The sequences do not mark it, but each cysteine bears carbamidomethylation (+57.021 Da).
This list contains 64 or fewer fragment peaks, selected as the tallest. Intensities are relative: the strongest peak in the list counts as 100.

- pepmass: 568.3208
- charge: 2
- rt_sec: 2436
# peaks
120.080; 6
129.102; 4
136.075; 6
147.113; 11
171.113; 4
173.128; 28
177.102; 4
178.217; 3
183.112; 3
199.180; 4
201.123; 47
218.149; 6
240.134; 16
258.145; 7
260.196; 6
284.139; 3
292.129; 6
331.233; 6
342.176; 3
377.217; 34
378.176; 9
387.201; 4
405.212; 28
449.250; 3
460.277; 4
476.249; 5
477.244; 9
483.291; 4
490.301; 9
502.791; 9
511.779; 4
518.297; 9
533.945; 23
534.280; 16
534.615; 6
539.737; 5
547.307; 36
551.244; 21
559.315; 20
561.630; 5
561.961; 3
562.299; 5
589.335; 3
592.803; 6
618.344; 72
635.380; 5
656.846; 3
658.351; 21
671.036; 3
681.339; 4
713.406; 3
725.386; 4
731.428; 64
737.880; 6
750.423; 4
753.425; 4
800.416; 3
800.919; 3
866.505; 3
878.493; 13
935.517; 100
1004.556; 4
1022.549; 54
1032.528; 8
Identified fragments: y1 147.113, y2 218.149, y3 331.233, y4 460.277, y5 547.307, y6 618.344, y7 731.428, y8 878.493, y9 935.517, y10 1022.549, y10++ 511.779, b2 201.123, b3 258.145, b4 405.212, b5 518.297, b6 589.335, y1-H2O 129.102, b2-H2O 183.112, b3-H2O 240.134, b4-H2O 387.201, b7-H2O 658.351, a2 173.128, a4 377.217, a5 490.301, prec-H2O++ 559.315, internal SGF 292.129, imm F 120.080
Interpretation: LSGFIASELAK (prob. 0.99)
Matched intensity: 74%
Cleavages seen: 10 of 10
Measured neutral mass: 1134.627 Da

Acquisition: Conditions of this sample: run type: standard. Peptide fragmentation: HCD. Origin: chemical peptide synthesis.